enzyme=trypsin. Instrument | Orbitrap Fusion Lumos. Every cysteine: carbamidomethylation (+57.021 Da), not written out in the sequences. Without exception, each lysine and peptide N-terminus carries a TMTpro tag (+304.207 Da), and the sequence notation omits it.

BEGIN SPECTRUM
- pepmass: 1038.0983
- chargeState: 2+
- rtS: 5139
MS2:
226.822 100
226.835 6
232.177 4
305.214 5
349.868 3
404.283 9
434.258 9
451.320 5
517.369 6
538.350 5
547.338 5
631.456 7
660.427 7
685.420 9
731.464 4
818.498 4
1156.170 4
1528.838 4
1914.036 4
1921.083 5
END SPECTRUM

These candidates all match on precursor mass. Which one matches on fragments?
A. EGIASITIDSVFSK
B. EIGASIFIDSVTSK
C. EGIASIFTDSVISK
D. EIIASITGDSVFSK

The answer is D, EIIASITGDSVFSK. Number of matched b and y ions: 4 for A, 5 for B, 3 for C and 9 for D.

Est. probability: 99%
Marked peaks: intact tag (305.214), b1 (434.258), y1 (451.320), y2 (538.350), b2 (547.338), b3 (660.427), y3 (685.420), b4 (731.464), b5 (818.498), y12 (1528.838)